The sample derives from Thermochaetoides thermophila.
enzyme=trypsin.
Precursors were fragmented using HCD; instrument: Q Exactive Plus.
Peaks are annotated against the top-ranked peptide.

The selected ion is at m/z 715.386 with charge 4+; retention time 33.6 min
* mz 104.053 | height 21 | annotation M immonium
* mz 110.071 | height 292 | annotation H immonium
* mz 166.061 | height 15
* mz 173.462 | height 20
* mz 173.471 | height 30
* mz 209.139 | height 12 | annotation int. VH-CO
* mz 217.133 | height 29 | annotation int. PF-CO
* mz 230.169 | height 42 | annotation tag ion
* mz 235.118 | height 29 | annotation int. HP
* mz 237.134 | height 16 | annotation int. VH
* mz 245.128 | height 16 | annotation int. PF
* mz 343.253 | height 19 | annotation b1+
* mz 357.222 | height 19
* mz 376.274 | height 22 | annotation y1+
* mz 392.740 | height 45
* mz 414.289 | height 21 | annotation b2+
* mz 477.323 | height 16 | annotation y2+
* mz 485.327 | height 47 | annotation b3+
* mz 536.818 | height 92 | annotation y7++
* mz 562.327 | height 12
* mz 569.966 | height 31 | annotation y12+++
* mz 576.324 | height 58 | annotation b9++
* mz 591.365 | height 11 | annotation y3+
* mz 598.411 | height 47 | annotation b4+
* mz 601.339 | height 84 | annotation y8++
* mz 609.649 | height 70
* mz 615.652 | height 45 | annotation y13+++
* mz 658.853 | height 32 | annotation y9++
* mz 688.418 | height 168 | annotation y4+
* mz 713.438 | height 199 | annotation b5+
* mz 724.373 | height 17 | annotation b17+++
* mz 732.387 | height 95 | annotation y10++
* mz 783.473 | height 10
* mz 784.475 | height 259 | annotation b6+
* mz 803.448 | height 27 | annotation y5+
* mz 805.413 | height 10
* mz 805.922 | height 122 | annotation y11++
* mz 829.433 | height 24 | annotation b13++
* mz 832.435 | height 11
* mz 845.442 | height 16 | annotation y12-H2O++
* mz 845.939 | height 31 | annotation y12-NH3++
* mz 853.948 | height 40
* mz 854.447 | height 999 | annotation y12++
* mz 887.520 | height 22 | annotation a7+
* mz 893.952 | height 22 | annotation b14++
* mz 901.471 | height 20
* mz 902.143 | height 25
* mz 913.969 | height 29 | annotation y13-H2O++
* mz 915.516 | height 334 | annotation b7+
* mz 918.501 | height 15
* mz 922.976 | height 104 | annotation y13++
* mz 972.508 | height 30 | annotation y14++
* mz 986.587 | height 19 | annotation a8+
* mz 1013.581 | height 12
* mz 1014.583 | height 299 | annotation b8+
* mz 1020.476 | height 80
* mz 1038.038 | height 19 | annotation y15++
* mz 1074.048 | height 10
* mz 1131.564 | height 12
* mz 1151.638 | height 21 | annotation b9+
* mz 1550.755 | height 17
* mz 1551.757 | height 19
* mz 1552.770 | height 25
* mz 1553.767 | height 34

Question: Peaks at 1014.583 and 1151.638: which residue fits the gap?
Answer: The interval measures 137.055 and matches histidine (H), residue mass 137.059.

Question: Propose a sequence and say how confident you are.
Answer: (tmt)-LAAIDAMVHPFFDELRDPNTK(tmt)
Est. probability: 99%
Could also be: nothing close

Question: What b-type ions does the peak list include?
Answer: b1, b2, b3, b4, b5, b6, b7, b8, b9, b13, b14 and b17.

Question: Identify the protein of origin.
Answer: Glycogen synthase kinase 3-like protein (CTHT_0061960, G0SE04, Chaetomium thermophilum), residues 307 to 327.

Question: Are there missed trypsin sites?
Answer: Missed after R16; count 1.

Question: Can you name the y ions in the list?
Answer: y1, y2, y3, y4, y5, y7, y8, y9, y10, y11, y12, y13, y14 and y15.